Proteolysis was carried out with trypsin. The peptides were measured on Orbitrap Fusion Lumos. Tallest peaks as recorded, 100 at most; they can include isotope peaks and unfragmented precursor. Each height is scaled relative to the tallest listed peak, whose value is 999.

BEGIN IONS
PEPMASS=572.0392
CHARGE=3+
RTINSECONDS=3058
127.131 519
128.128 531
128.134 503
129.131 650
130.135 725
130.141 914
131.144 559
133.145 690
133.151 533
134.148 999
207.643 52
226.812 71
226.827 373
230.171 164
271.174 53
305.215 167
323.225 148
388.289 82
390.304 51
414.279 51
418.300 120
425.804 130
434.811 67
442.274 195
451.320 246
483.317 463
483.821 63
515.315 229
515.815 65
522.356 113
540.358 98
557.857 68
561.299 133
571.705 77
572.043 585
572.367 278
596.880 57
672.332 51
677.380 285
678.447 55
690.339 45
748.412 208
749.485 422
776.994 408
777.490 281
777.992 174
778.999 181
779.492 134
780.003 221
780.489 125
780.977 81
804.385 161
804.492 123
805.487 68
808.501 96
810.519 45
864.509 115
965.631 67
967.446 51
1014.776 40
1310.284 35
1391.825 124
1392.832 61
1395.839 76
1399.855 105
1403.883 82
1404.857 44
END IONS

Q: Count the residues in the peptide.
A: Residues: 8.

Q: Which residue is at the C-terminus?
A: K (lysine).

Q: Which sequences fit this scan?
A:
* [TMTpro]-LK[TMTpro]N[Deamidated]AGVAK[TMTpro] (highly likely, 85%)
* [TMTpro]-IK[TMTpro]DINAK[TMTpro] (less likely, 15%)

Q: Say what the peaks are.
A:
127.13	reporter ion
128.13	reporter ion
128.13	reporter ion
129.13	reporter ion
130.14	reporter ion
130.14	reporter ion
131.14	reporter ion
133.15	reporter ion
133.15	reporter ion
134.15	reporter ion
305.22	intact tag
390.30	a1
418.30	b1
425.80	b2 2+
451.32	y1
483.32	b3 2+
483.82	b3 2+ iso1
522.36	y2
572.04	precursor 3+
596.88	b6 2+
678.45	y4
749.49	y5
864.51	y6
965.63	b3